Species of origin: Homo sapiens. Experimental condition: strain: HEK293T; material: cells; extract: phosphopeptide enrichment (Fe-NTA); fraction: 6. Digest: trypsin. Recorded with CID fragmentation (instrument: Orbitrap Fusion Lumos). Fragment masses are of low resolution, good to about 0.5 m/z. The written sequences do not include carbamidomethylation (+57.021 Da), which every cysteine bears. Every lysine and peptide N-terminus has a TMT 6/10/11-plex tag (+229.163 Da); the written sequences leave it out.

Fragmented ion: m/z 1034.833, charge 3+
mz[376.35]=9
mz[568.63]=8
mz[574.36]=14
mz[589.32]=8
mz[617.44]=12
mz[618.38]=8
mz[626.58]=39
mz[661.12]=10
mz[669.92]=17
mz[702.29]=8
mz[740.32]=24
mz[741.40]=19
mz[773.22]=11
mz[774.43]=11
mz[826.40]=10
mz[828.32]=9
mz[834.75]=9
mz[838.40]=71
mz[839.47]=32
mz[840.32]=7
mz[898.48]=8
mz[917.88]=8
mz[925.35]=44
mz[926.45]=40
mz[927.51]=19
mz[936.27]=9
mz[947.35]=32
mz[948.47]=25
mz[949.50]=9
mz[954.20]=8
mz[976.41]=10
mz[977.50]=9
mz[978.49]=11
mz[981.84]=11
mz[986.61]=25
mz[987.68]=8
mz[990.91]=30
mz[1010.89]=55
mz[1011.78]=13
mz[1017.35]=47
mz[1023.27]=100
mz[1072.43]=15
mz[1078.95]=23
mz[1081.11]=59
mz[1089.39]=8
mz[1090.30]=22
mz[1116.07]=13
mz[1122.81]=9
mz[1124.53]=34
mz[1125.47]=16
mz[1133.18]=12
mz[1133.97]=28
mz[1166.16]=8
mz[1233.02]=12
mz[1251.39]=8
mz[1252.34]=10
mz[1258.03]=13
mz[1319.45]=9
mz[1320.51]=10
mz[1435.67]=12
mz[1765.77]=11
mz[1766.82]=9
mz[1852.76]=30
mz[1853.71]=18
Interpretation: VPYLASSPSTSDGGTDSPGTASPS[+79.9663]PTK (98%)
Elemental formula: C124[13C]8H211N30[15N]2O51P | Monoisotopic mass: 3101.4848 Da | Share of listed intensity explained: 38% | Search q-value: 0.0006 | Source protein: BTB/POZ domain-containing protein KCTD3 (KCTD3, Q9Y597) | Organism: Homo sapiens
Fragment ions:
- y1, 376.35
- y3, 574.36
- b3, 589.32
- y10(2+), 626.58
- y11(2+), 669.92
- b4, 702.29
- y5-98, 740.32
- y15(2+), 834.75
- y5, 838.40
- y5 iso1, 839.47
- y7-98, 898.48
- y6, 925.35
- y17(2+), 936.27
- b7, 947.35
- y7-18, 978.49
- y18(2+), 986.61
- y20(2+), 1078.95
- b21(2+), 1089.39
- b22(2+), 1133.18
- y10, 1251.39
- y24(2+), 1258.03
- b11, 1319.45
- y11-18, 1320.51
- y12-18, 1435.67
- y16-18, 1765.77
- y16-18 iso1, 1766.82